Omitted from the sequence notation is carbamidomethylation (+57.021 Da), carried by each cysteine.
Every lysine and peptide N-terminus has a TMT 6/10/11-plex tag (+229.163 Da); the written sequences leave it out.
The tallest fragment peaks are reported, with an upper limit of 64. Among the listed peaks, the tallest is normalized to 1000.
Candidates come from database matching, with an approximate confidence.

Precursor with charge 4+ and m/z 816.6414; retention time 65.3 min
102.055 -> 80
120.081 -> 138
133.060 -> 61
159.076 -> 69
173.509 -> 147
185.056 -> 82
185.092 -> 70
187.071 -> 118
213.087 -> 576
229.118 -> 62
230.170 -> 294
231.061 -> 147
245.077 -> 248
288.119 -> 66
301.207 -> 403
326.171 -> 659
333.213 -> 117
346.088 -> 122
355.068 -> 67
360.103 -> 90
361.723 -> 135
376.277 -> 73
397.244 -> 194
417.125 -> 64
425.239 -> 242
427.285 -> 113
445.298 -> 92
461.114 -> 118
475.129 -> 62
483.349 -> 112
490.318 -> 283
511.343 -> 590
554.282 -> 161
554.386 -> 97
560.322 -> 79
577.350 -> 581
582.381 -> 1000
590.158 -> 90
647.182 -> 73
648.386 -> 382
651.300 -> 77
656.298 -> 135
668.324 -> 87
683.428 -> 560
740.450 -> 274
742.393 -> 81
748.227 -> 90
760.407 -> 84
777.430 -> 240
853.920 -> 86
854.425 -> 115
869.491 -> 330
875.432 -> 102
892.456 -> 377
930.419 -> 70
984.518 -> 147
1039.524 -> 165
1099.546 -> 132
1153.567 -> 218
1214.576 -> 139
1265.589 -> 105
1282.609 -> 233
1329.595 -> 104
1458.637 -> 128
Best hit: APLATGEDDDDEVPDLVENFDEASKN - 0.99
Molecular formula: C133[13C]8H217N31[15N]2O55 | Monoisotopic mass: 3262.5407 Da | Intensity explained: 88% | Backbone bonds with an ion: 21 of 25 | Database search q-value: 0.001 | Measured neutral mass: 3262.536 Da | Cleavage: one end was not made by the enzyme | Stretches of unproven order: P2-L3, P14-V17
What each peak is:
* 102.055 = immonium E
* 120.081 = immonium F
* 133.060 = y1+
* 159.076 = int. TG
* 185.092 = int. PD-CO
* 187.071 = int. GE
* 213.087 = int. PD
* 229.118 = int. EV
* 230.170 = tag ion
* 231.061 = int. DD
* 245.077 = int. ED
* 288.119 = int. TGE
* 301.207 = b1+
* 326.171 = int. EVP
* 346.088 = int. DDD
* 360.103 = int. EDD
* 417.125 = int. GEDD
* 425.239 = int. VPDL
* 427.285 = int. SK-H2O
* 445.298 = int. SK
* 461.114 = int. DDDD
* 475.129 = int. EDDD
* 483.349 = a3+
* 490.318 = y2+
* 511.343 = b3+
* 554.282 = int. PDLVE
* 554.386 = a4+
* 560.322 = y3-NH3+
* 577.350 = y3+
* 582.381 = b4+
* 648.386 = y4+
* 668.324 = int. PDLVEN
* 683.428 = b5+
* 740.450 = b6+
* 760.407 = y5-NH3+
* 777.430 = y5+
* 853.920 = y13++
* 854.425 = y13++ M+1
* 869.491 = b7+
* 875.432 = y6-NH3+
* 892.456 = y6+
* 984.518 = b8+
* 1039.524 = y7+
* 1099.546 = b9+
* 1153.567 = y8+
* 1214.576 = b10+
* 1265.589 = y9-NH3+
* 1282.609 = y9+
* 1329.595 = b11+
* 1458.637 = b12+

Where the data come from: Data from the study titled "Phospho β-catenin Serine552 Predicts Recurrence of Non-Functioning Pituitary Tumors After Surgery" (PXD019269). The sample was prepared from Homo sapiens. The sample: material: pituitary tumour tissue; clinical group: non-functioning pituitary tumour; extract: TiO2 phosphopeptide enrichment; tmt channels: non-invasive/non-recurrent (126), invasive (127, 129), recurrent (130); fraction: bRPLC fraction 7. Proteins were proteolysed with trypsin. The peptide ions were fragmented by HCD; the mass spectrometer was LTQ Orbitrap.